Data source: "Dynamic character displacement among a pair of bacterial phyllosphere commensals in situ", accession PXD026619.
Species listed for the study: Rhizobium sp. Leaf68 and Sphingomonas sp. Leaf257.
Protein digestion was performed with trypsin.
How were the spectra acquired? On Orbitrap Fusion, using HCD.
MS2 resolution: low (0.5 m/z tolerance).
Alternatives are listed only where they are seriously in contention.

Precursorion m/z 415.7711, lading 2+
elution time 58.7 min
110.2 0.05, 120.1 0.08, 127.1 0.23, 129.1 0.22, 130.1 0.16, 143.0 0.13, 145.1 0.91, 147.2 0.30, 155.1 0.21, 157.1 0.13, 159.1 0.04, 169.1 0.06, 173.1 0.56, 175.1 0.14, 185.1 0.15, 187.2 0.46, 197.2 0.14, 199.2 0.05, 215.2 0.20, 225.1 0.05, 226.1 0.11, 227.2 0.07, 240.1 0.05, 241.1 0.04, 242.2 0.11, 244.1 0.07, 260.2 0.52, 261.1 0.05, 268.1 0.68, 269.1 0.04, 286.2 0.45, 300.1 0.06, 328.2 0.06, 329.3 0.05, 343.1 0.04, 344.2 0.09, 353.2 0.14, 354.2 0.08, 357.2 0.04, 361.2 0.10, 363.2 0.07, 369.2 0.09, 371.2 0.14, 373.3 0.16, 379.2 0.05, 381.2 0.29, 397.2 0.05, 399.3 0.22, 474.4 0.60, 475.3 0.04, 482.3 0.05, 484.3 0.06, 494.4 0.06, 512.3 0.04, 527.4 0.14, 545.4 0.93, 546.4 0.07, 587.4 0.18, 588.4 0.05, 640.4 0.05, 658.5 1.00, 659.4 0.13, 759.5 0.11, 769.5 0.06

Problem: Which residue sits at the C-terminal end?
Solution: K, lysine.

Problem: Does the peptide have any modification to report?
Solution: None.

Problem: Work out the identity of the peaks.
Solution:
  147.2 y1
  260.2 y2
  373.3 y3
  474.4 y4
  545.4 y5
  658.5 y6
  759.5 y7
  173.1 b2
  286.2 b3
  357.2 b4
  129.1 y1-H2O
  242.2 y2-H2O
  527.4 y5-H2O
  640.4 y6-H2O
  155.1 b2-H2O
  268.1 b3-H2O
  145.1 a2
  475.3 y4+i
  546.4 y5+i
  659.4 y6+i

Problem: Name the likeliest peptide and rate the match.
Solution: ATLATILK, very high, 99%

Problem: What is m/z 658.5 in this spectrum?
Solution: The peak at m/z 658.5 is assigned to y6, which represents the last 6 residues (LATILK), charge 1+.

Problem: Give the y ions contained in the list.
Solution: y1, y2, y3, y4, y5, y6 and y7.